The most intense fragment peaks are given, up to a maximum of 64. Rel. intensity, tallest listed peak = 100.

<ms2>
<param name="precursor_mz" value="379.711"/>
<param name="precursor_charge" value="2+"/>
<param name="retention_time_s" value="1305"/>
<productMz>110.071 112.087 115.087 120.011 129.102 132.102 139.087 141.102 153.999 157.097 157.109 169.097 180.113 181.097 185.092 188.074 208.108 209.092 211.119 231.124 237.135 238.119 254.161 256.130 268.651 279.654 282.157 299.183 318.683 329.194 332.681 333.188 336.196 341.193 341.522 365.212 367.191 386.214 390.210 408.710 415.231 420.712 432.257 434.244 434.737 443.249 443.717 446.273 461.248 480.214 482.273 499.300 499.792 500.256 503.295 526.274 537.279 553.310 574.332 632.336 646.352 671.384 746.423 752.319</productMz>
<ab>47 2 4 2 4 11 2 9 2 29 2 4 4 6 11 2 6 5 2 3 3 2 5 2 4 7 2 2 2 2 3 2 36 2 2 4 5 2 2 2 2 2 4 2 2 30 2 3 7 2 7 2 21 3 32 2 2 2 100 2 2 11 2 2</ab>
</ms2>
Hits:
* SPAARSGL 0.50
* SPAARTGV 0.35
* SPAAVRGT 0.15
The fragments do not clearly separate these candidates.
Precursor neutral mass: 757.407 Da
What each peak is for the first candidate: 112.09 is Imm-R-NH3; 132.10 is y_1; 141.10 is PA-CO internal; 157.10 is a_2; 169.10 is PA internal; 185.09 is b_2; 238.12 is b_3-H2O; 256.13 is b_3; 299.18 is AAR internal; 336.20 is y_7²⁺; 386.21 is AARS internal; 415.23 is y_4-NH3; 432.26 is y_4; 503.30 is y_5; 574.33 is y_6; 671.38 is y_7

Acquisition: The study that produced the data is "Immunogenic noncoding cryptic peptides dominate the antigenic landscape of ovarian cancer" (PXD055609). The material is from Homo sapiens. Recorded for this sample: clinical group: metastatic ovarian cancer; extract: HLA class I immunopeptidome. No protease step here; the peptides were measured undigested. MS instrument: Orbitrap Eclipse | fragmentation: HCD.